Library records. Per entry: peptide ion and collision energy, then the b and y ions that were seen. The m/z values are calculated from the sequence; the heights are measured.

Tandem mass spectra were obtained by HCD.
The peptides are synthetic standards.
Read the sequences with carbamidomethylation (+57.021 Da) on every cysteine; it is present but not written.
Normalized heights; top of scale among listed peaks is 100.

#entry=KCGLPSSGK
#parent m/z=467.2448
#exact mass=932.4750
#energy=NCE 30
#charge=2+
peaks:
805.387,"100" (y8)
475.251,"86" (y5)
645.357,"44" (y7)
147.113,"38" (y1)
459.238,"32" (b4)
204.134,"11" (y2)
291.166,"9" (y3)
403.197,"9" (y8(2+))
289.133,"9" (b2)

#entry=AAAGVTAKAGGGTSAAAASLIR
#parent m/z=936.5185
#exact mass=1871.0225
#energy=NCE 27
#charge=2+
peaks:
1202.649,"100" (y14)
1131.612,"83" (y13)
741.425,"39" (b9)
1330.744,"36" (y15)
751.918,"27" (y17(2+))
1502.828,"24" (y17)
1401.781,"21" (y16)
865.481,"19" (y20(2+))
1074.590,"18" (y12)
542.293,"17" (b7)
701.394,"16" (y16(2+))
271.140,"14" (b4)
665.875,"13" (y15(2+))
471.256,"13" (b6)
370.208,"12" (b5)
1017.569,"12" (y11)
175.119,"11" (y1)
829.963,"10" (y19(2+))
798.447,"10" (b10)
670.388,"9" (b8)
960.547,"7" (y10)
859.500,"6" (y9)
855.468,"6" (b11)
488.319,"6" (y4)
630.393,"5" (y6)
1171.607,"4" (b15)
1313.681,"4" (b17)
559.356,"3" (y5)
1384.718,"3" (b18)

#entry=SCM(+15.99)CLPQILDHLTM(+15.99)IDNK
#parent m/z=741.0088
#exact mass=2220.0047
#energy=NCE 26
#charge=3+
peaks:
777.403,"100" (y13(2+))
987.478,"63" (y16(2+))
987.493,"63" (y8)
913.961,"42" (y15(2+))
248.070,"37" (b2)
833.945,"21" (y14(2+))
261.156,"18" (y2)
668.220,"13" (b5)
555.136,"9" (b4)
395.105,"7" (b3)
608.306,"7" (y10(2+))
737.350,"5" (y6)
980.935,"4" (b16(2+))
494.250,"4" (y8(2+))
1102.520,"3" (y9)
728.877,"3" (y12(2+))
664.848,"3" (y11(2+))
1006.415,"3" (b8)
1215.604,"3" (y10)
551.763,"3" (y9(2+))
376.183,"2" (y3)
489.267,"2" (y4)
850.434,"2" (y7)
893.331,"2" (b7)
742.838,"2" (b12(2+))
866.880,"2" (b14(2+))
1553.799,"2" (y13)
131.081,"1" (y2(2+))
686.296,"1" (b11(2+))
147.113,"1" (y1)
765.273,"1" (b6)
636.302,"1" (y5)

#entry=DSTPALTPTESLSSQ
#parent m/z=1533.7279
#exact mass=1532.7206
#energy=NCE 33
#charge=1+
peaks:
848.400,"100" (y8)
650.299,"31" (y6)
686.336,"26" (b7)
949.447,"19" (y9)
585.288,"17" (b6)
472.204,"17" (b5)
321.140,"14" (y3)
234.108,"13" (y2)
521.257,"12" (y5)
147.076,"11" (y1)
434.225,"9" (y4)
304.114,"6" (b3)
1213.595,"6" (b12)
1230.621,"4" (y12)
884.436,"3" (b9)

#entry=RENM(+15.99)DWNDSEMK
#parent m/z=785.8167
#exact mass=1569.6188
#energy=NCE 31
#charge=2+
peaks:
278.153,"100" (y2)
1293.480,"69" (b10)
147.113,"62" (y1)
494.228,"58" (y4)
662.256,"48" (b5)
1077.405,"45" (b8)
1424.521,"26" (b11)
909.377,"24" (y7)
848.336,"17" (b6)
962.378,"13" (b7)
539.206,"13" (b8(2+))
407.196,"12" (y3)
1164.438,"11" (b9)
609.255,"11" (y5)
723.298,"11" (y6)
582.722,"11" (b9(2+))
547.229,"9" (b4)
400.194,"8" (b3)
286.151,"7" (b2)
424.671,"6" (b6(2+))
481.693,"4" (b7(2+))

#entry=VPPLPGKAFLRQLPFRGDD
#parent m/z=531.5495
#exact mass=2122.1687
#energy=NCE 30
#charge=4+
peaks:
858.963,"100" (y15(2+))
572.978,"96" (y15(3+))
675.374,"86" (y18(3+))
643.023,"64" (y17(3+))
717.878,"22" (y12(2+))
197.128,"18" (b2)
682.359,"13" (y11(2+))
610.672,"11" (y16(3+))
706.315,"9" (y6)
810.436,"7" (y14(2+))
608.825,"5" (y10(2+))
964.031,"4" (y17(2+))
915.505,"3" (y16(2+))
353.661,"3" (y6(2+))
781.926,"2" (y13(2+))
521.619,"1" (y13(3+))
134.045,"1" (y1)
540.627,"1" (y14(3+))
947.458,"1" (y8)
552.283,"1" (y9(2+))
294.181,"1" (b3)
462.194,"1" (y4)
407.265,"1" (b4)
819.400,"1" (y7)
410.203,"1" (y7(2+))

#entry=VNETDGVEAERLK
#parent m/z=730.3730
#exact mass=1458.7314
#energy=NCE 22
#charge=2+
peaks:
901.510,"100" (y8)
680.839,"59" (y12(2+))
745.420,"54" (y6)
623.817,"53" (y11(2+))
559.236,"47" (b5)
1117.585,"40" (y10)
214.119,"31" (b2)
343.161,"30" (b3)
616.378,"29" (y5)
416.298,"28" (y3)
1016.537,"27" (y9)
715.326,"20" (b7)
1246.627,"19" (y11)
1313.633,"14" (b12)
147.113,"14" (y1)
545.341,"11" (y4)
444.209,"11" (b4)
844.368,"10" (b8)
260.197,"9" (y2)
600.778,"9" (b11(2+))
1044.448,"8" (b10)
616.257,"7" (b6)
657.320,"7" (b12(2+))

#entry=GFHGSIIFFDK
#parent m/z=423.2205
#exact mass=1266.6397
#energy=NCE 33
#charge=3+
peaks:
556.277,"100" (y4)
262.140,"71" (y2)
147.113,"66" (y1)
409.208,"59" (y3)
599.294,"44" (b6)
486.210,"41" (b5)
342.156,"24" (b3)
399.178,"20" (b4)
669.361,"13" (y5)
712.378,"10" (b7)
278.642,"8" (y4(2+))

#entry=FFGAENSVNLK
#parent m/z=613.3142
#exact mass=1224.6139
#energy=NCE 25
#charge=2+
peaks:
931.484,"100" (y9)
295.144,"50" (b2)
539.780,"28" (y10(2+))
352.166,"24" (b3)
803.426,"21" (y7)
674.383,"15" (y6)
374.240,"11" (y3)
874.463,"9" (y8)
560.340,"7" (y5)
1078.553,"7" (y10)
423.203,"6" (b4)
147.113,"6" (y1)
260.197,"5" (y2)
473.308,"4" (y4)
552.245,"3" (b5)
466.246,"3" (y9(2+))
437.735,"1" (y8(2+))
666.288,"1" (b6)
402.217,"1" (y7(2+))
966.432,"1" (b9)
852.389,"1" (b8)
753.320,"1" (b7)
337.695,"1" (y6(2+))

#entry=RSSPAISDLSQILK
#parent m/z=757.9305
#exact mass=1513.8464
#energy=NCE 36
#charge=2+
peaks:
814.405,"100" (b8)
1142.580,"75" (b11)
147.113,"36" (y1)
260.197,"33" (y2)
612.346,"32" (b6)
1014.521,"25" (b10)
499.262,"23" (b5)
1255.664,"22" (b12)
927.489,"21" (b9)
507.764,"13" (b10(2+))
464.248,"12" (b9(2+))
699.378,"11" (b7)
407.706,"11" (b8(2+))
373.281,"10" (y3)
1368.748,"7" (b13)
701.456,"5" (y6)
331.172,"5" (b3)
588.372,"4" (y5)
903.515,"4" (y8)
628.336,"3" (b12(2+))
350.193,"3" (b7(2+))
501.340,"3" (y4)
571.794,"1" (b11(2+))
816.483,"1" (y7)